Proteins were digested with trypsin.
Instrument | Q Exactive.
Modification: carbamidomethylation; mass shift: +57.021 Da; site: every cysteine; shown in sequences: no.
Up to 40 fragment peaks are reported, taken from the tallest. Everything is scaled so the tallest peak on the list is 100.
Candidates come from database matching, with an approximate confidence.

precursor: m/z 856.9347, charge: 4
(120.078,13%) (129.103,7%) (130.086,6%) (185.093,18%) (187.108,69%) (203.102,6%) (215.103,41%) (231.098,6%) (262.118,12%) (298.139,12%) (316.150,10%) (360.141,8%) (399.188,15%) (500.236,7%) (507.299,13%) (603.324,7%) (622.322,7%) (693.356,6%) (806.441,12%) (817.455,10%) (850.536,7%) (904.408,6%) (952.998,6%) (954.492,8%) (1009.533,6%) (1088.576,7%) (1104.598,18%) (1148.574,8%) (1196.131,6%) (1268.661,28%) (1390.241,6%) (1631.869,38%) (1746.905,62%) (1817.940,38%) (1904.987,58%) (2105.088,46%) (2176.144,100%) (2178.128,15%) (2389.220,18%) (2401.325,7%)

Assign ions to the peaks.
120.078 [Imm-F], 129.103 [y1-H2O], 130.086 [y1-NH3], 185.093 [TT-H2O internal], 187.108 [a2], 203.102 [TT internal], 215.103 [b2], 231.098 [TE internal], 262.118 [FN internal], 298.139 [b3-H2O], 316.150 [b3], 360.141 [TEE internal], 399.188 [b4-H2O], 500.236 [b5-H2O], 507.299 [y4], 622.322 [y5], 693.356 [y6], 806.441 [y7], 952.998 [y18++], 1009.533 [y19++], 1088.576 [y21++], 1104.598 [y10], 1268.661 [y24++], 1631.869 [y15], 1746.905 [y16], 1817.940 [y17], 1904.987 [y18], 2105.088 [y20], 2176.144 [y21], 2389.220 [y23]

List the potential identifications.
DVTTTEEIFNVASISAN(deam)GDKNIGQLIADTMKK [85%] or DVTTTEEIFNVASISANGDKN(deam)IGQLIADTMKK [5%]